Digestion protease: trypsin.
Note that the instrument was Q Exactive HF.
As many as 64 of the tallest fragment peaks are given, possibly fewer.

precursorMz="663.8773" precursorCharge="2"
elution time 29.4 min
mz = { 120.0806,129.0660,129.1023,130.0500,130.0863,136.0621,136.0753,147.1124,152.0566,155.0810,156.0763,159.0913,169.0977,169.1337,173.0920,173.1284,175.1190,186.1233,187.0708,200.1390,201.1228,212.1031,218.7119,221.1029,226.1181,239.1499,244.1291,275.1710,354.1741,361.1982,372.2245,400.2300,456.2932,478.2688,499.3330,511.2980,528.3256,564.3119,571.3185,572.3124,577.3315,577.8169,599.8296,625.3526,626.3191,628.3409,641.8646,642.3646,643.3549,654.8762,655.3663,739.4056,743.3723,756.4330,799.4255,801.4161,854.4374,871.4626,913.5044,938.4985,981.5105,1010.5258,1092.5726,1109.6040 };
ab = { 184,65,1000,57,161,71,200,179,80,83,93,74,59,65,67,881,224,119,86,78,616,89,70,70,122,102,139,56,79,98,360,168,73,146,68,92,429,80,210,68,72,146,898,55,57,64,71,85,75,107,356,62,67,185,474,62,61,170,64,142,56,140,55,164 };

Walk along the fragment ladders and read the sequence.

The precursor's neutral mass is 1325.740 Da, given m/z 663.8773 and charge 2+.

y series, read from the C-terminus, starting from water plus a proton (19.018):
y1 147.1124: +128.0946 = K
y(n) 275.1710: +128.0586 = a gap that fits Q, or A + G (order open)
y(n) 372.2245: +97.0535 = P
y(n) 528.3256: +156.1011 = R
y(n) 643.3549: +115.0293 = D
y(n) 756.4330: +113.0781 = L/I
y(n) 871.4626: +115.0296 = D
MH+ - last y ion: 455.28 = residues left unassigned

b ions: N-terminus first, starting mass one proton (1.007):
b2 201.1228: +200.1155 = a gap that fits L/I + S, or T + V (order open)
b4 456.2932: +255.1704 = a gap that fits R + V (order open)
b5 571.3185: +115.0253 = D
b7 799.4255: +228.1070 = a gap that fits D + L/I, or E + V, or M + P (order open)
b(n) 1109.6040: +310.1785 = residues left unassigned
Difference between MH+ less water and the last b ion: 199.13 = a gap that fits A + K (order open)

Joining the ladders at b 1109.6040 and y 275.1710: 57.02 = G
Joining the ladders at b 1109.6040 and y 147.1124: 71.04 = A

From these steps alone: [200.1155][255.1704]DLDRPGAK. Any L could be I.

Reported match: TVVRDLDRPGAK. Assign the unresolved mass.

200.1155 Da is TV, whose residues add up to 200.116.
255.1704 Da is VR, whose residues add up to 255.170.
Calculated mass 1325.742 Da; observed 1325.740 Da.

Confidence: 99%
Explained peaks: 147.1124: y(1), 275.1710: y(3), 372.2245: y(4), 528.3256: y(5), 643.3549: y(6), 756.4330: y(7), 871.4626: y(8), 201.1228: b(2), 456.2932: b(4), 571.3185: b(5), 799.4255: b(7), 478.2688: b(8)^2+, 1109.6040: b(10), 129.1023: y(1)-18, 130.0863: y(1)-17, 200.1390: y(2)-18, 511.2980: y(5)-17, 626.3191: y(6)-17, 739.4056: y(7)-17, 854.4374: y(8)-17, 938.4985: b(8)-17, 1092.5726: b(10)-17, 173.1284: a(2), 654.8762: parent-18^2+, 655.3663: parent-17^2+, 129.0660: internal-GA, 155.0810: internal-PG, 226.1181: internal-PGA